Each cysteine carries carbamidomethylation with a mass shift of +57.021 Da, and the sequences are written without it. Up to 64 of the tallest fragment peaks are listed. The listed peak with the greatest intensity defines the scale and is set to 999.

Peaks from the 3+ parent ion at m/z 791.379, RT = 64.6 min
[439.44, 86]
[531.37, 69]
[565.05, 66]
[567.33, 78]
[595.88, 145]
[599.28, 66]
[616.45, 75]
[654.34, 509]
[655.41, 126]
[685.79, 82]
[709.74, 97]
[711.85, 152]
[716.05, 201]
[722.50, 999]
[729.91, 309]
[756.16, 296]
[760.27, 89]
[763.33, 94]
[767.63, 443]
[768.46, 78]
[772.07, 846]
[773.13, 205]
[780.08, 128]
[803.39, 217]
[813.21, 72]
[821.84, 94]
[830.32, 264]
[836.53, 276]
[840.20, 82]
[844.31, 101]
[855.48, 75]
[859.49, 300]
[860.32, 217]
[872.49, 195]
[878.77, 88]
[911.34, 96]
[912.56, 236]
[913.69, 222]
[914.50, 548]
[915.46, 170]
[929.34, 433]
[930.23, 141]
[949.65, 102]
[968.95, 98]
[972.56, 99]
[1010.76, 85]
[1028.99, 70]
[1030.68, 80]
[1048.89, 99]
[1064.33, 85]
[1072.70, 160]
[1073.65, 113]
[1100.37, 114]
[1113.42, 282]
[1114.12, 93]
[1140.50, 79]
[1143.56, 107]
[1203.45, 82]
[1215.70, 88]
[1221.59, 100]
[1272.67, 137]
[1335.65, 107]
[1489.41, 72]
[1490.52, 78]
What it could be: {"DLSNWDVVTQNWFISQYEK": "confident, 99%"}
Mods: none
Chemical formula: C109H154N26O34
Monoisotopic mass: 2371.1121 Da
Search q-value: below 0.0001
Order taken from the database: D1-L2, N4-W5, Q10-N11
Fragment ions: y3 = 439.44, y4 = 567.33, b5 = 616.45, y5 = 654.34, y5+i = 655.41, y11²⁺ = 722.50, b12²⁺ = 729.91, y6 = 767.63, y6+i = 768.46, y12²⁺ = 772.07, b13²⁺ = 803.39, y13²⁺ = 821.84, b7 = 830.32, y14²⁺ = 878.77, y7 = 914.50, y7+i = 915.46, b8 = 929.34, b8+i = 930.23, y16²⁺ = 1028.99, b9 = 1030.68, b17²⁺ = 1048.89, y17²⁺ = 1072.70, y8 = 1100.37, b18²⁺ = 1113.42, b10-H2O = 1140.50, b11 = 1272.67

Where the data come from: The specimen is from Verticillium longisporum. Supernatant proteins precipitated with TCA/acetone, separated by 12% SDS-PAGE, lanes cut into ten slices, in-gel trypsin digestion; C18 PepMap nano-LC with LTQ Velos Pro MS/MS; Proteome Discoverer Sequest/Mascot search, spectral counting. The sample: strain: Vl43; material: culture supernatant (exoproteome); medium: simulated xylem medium; time: 4 days in test medium after 4 days pre-culture. Digested with trypsin. Instrument: LTQ Orbitrap Velos; fragmentation: CID. Fragment masses are of low resolution, good to about 0.5 m/z.